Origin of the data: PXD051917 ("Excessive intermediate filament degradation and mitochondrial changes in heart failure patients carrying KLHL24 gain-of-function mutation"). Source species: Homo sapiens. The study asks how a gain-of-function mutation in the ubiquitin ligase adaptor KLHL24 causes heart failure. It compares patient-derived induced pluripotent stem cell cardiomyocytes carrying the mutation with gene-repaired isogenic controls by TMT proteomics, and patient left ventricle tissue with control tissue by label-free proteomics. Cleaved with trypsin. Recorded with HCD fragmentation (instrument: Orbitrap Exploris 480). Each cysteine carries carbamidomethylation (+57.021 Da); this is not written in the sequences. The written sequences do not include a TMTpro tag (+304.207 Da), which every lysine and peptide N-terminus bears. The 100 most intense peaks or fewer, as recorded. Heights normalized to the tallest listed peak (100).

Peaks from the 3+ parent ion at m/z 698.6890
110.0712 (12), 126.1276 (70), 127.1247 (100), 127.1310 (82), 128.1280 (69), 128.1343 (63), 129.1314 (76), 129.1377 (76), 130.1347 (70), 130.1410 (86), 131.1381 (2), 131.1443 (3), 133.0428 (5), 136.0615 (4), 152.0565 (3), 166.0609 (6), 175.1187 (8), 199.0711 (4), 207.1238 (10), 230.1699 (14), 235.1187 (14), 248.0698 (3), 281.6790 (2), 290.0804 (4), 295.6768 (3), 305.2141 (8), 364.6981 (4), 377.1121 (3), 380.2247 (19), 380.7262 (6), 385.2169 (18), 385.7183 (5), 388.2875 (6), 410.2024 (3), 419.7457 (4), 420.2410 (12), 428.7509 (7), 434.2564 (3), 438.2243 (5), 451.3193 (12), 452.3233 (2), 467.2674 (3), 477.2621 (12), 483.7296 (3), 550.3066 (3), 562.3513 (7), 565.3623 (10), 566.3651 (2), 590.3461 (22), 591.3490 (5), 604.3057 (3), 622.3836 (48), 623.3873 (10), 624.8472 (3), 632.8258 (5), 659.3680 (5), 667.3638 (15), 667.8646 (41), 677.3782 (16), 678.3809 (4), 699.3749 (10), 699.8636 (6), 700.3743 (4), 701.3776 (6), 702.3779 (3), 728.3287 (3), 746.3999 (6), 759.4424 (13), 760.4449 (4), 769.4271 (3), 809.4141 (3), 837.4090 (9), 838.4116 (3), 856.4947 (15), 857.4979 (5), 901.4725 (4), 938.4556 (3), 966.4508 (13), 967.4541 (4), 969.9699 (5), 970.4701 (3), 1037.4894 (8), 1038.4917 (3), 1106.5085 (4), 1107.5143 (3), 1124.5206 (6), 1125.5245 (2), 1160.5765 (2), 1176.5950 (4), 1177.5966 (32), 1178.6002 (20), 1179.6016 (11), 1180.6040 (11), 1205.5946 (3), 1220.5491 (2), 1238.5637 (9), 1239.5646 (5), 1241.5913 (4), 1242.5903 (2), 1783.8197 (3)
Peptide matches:
1. DGISCEASNPHGNK 99%
Formula: C74[13C]14H142N22[15N]4O30S
Calculated monoisotopic mass: 2093.0457 Da
Precursor mass error: -0.3 ppm
Intensity explained: 78%
Backbone bonds with an ion: 13 of 13
Protein match: Basal cell adhesion molecule (BCAM, P50895)
Protein positions: 518-531
Observed mass: 2093.045 Da
Residues whose order the peaks leave open: none
Peak identities: 110.0712 (immonium H), 126.1276 (reporter), 127.1247 (reporter), 127.1310 (reporter), 128.1280 (reporter), 128.1343 (reporter), 129.1314 (reporter), 129.1377 (reporter), 130.1347 (reporter), 130.1410 (reporter), 131.1381 (reporter), 131.1443 (reporter), 133.0428 (immonium C(cam)), 207.1238 (int. PH-CO), 235.1187 (int. PH), 248.0698 (int. SC), 290.0804 (int. CE), 305.2141 (tag ion), 377.1121 (int. SCE), 380.2247 (y4²⁺), 380.7262 (y4²⁺ iso1), 420.2410 (b1), 428.7509 (y5²⁺), 451.3193 (y1), 452.3233 (y1 iso1), 477.2621 (b2), 562.3513 (a3), 565.3623 (y2), 566.3651 (y2 iso1), 590.3461 (b3), 591.3490 (b3 iso1), 622.3836 (y3), 623.3873 (y3 iso1), 659.3680 (b4-H2O), 677.3782 (b4), 678.3809 (b4 iso1), 728.3287 (b11-NH3²⁺), 759.4424 (y4), 760.4449 (y4 iso1), 809.4141 (a5), 837.4090 (b5), 838.4116 (b5 iso1), 856.4947 (y5), 857.4979 (y5 iso1), 938.4556 (a6), 966.4508 (b6), 967.4541 (b6 iso1), 1037.4894 (b7), 1038.4917 (b7 iso1), 1106.5085 (b8-H2O), 1107.5143 (b8-H2O iso1), 1124.5206 (b8), 1125.5245 (b8 iso1), 1220.5491 (b9-H2O), 1238.5637 (b9), 1239.5646 (b9 iso1)